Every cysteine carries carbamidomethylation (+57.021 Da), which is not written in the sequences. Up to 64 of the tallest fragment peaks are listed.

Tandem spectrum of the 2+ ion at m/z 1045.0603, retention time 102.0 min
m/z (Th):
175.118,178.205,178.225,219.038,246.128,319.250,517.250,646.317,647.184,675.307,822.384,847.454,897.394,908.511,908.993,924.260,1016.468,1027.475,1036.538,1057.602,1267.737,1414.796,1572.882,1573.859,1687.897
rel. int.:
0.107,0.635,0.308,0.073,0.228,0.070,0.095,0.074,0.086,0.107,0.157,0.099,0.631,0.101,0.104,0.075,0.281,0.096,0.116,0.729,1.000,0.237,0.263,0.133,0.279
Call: CLKDGTFPLPIGQSVTVTR 90%
Molecular formula: C92H153N25O28S | Theoretical neutral mass: 2088.1038 Da | Intensity explained: 58% | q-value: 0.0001 | Neutral mass: 2088.106 Da | Order taken from the database: C1-L2, G5-T6, P8-L9, P10-I11, G12-T18
Fragment matches: 175.118 y1, 847.454 y8, 1057.602 y10, 1267.737 y12, 1414.796 y13, 1572.882 y15, 1687.897 y16, 908.511 y17²⁺, 517.250 b4, 675.307 b6, 822.384 b7, 246.128 a2, 1036.538 parent-NH3²⁺

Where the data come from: In terms of species, the sample is from Macaca mulatta. Sample conditions: material: depleted plasma; health: cortical injury of primary motor cortex; time: 14 days after injury (before second infusion). The protease used was trypsin. The fragmentation method was HCD, and the measurements were made on Orbitrap Fusion Lumos.